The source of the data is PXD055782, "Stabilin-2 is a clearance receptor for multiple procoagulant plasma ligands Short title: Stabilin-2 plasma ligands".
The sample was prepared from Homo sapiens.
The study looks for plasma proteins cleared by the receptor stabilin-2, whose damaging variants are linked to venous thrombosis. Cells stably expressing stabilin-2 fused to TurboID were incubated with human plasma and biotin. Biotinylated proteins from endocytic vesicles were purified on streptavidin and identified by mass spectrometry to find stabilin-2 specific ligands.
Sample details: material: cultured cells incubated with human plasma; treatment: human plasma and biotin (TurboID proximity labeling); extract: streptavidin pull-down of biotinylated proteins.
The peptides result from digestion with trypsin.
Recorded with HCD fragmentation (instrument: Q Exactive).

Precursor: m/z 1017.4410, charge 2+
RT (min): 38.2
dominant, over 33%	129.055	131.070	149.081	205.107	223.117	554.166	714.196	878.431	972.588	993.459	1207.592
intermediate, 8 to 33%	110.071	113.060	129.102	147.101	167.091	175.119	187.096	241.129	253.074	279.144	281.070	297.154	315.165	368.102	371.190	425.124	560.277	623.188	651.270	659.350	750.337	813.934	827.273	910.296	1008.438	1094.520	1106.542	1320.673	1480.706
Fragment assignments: [(110.071, "imm(H)"), (175.119, "y1"), (253.074, "a2"), (281.070, "b2"), (368.102, "b3"), (425.124, "b4"), (554.166, "b5"), (651.270, "y5"), (714.196, "b6"), (750.337, "y6"), (827.273, "b7"), (878.431, "y7"), (993.459, "y8"), (1008.438, "precursor-H2O 2+"), (1106.542, "y9"), (1207.592, "y10"), (1320.673, "y11"), (1480.706, "y12")]
Candidate: C[Pyro-carbamidomethyl]HSGEC[Carbamidomethyl]ITLDKVC[Carbamidomethyl]NMAR
Conf.: fair
Alternatives: none in contention
Precursor neutral mass: 2032.867 Da